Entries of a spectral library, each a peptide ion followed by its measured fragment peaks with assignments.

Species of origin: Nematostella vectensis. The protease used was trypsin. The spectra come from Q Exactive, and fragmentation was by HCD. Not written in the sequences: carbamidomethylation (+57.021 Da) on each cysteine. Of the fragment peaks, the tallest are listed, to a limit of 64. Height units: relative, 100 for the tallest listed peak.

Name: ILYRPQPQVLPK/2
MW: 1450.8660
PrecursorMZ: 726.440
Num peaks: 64
101.108 3 imm(K)
115.087 2
120.081 18
129.102 26 y1-18
130.086 5 y1-17
134.303 2
136.076 12 imm(Y)
147.113 16 y1
175.119 7
199.181 13 a2
209.128 2
211.143 2 int(LP)
212.040 2
214.118 6
220.045 3
226.119 9 int(PQ)
226.155 25 y2-18
227.176 10 b2
232.140 7
238.057 5
244.165 100 y2
244.186 2
251.103 4
279.097 10
285.155 5
294.180 5
325.184 3 int(PQV)
327.203 5
357.249 15 y3
398.239 3
434.197 2
442.245 3
443.272 8
443.766 3
484.786 6
491.774 2
498.783 16 b8(2+)
521.230 5
534.320 5
546.340 7 b4
548.318 18 b9(2+)
550.297 2 int(PQPQV)
636.261 2
669.897 2 y11(2+)
681.432 2 y6
695.353 3
717.935 2
770.386 6
771.449 12 b6
792.429 2
796.284 8
865.960 5
877.379 2
925.326 6
996.556 13 b8
1026.389 8
1067.633 13 a9
1072.616 2
1095.629 24 b9
1174.443 2
1180.716 26 a10
1208.713 59 b10
1210.700 2
1288.485 2
ID confidence: very high

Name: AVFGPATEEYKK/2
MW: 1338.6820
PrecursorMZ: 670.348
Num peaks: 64
97.934 7
110.071 6
120.081 100 imm(F)
129.102 27 y1-18
130.086 16 y1-17
136.075 3 imm(Y)
140.047 6
141.102 3 int(PA-28)
143.118 91 a2
147.113 23 y1
155.082 4 int(GP)
169.097 7 int(PA)
171.113 63 b2
175.119 7
177.102 3 int(FG-28)
181.061 4
199.071 6
205.097 13 int(FG)
215.139 7
217.082 19
226.118 6 int(GPA)
272.171 12
273.159 8
275.207 7 y2
276.133 7
285.134 8
318.181 12 b3
332.162 14
347.208 7 a4
367.125 6
375.203 10 b4
422.726 16
438.271 9 y3
474.244 9 y8-18(2+)
483.251 81 y8(2+)
483.320 3
511.761 56 y9(2+)
535.781 8
536.272 9
548.785 50
576.288 8 y10-18(2+)
585.296 77 y10(2+)
588.273 12
588.607 13
588.939 12
615.314 9
617.291 9
626.298 8
634.828 3 y11(2+)
639.302 3
648.878 3
661.870 11
696.350 7 y5
732.318 8
797.403 20 y6
805.372 7
818.357 3
819.380 6
833.382 6
868.439 9 y7
881.912 22
965.493 53 y8
1022.514 60 y9
1169.585 42 y10
ID confidence: very high